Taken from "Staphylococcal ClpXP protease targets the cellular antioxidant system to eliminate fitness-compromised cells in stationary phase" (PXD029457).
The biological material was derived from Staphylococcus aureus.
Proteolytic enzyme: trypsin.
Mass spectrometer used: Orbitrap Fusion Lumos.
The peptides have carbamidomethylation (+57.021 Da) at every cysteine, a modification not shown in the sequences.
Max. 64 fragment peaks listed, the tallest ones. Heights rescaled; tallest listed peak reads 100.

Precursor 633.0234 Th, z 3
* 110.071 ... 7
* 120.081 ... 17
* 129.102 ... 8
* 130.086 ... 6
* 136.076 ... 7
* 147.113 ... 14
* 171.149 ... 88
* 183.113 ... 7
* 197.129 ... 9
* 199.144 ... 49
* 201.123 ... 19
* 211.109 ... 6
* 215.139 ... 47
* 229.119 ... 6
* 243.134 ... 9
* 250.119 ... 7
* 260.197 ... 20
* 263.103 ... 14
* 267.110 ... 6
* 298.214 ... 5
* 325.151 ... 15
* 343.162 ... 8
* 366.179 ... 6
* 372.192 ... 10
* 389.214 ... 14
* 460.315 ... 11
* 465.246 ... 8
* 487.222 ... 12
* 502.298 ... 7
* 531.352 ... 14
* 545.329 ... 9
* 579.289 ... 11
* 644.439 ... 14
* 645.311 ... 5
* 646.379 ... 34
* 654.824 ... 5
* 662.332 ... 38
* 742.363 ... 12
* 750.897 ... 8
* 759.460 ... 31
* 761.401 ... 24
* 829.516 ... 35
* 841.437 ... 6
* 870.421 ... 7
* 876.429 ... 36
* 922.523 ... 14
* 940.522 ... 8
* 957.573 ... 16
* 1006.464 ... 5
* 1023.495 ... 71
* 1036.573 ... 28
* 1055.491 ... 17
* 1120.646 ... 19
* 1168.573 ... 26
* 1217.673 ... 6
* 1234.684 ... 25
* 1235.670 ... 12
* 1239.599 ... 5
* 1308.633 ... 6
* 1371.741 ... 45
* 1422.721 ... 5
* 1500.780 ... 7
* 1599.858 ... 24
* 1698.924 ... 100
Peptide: VVVVEHNYQGQLASIIK
Confidence: 0.99
Precursor error: +0.8 ppm
Precursor neutral mass: 1896.048 Da
Ions assigned: imm(H) = 110.07; y1-H2O+ = 129.10; y1-NH3+ = 130.09; imm(Y) = 136.08; y1+ = 147.11; a2+ = 171.15; SI-H2O internal = 183.11; b2+ = 199.14; SI internal = 201.12; VE-H2O internal = 211.11; VE internal = 229.12; y2+ = 260.20; EH internal = 267.11; b3+ = 298.21; VEH internal = 366.18; b7++ = 389.21; y4+ = 460.32; VVEH internal = 465.25; y5+ = 531.35; y6+ = 644.44; y13++ = 750.90; y8+ = 829.52; y9+ = 957.57; y10+ = 1120.65; y11-NH3+ = 1217.67; y11+ = 1234.68; y12+ = 1371.74; y13+ = 1500.78; y14+ = 1599.86; y15+ = 1698.92
Looks chimeric with: EIFDVCINQK (2+, m/z 633.31): b2+ = 243.13; y4+ = 502.30; y5+ = 662.33; y6+ = 761.40; y7+ = 876.43; y8+ = 1023.50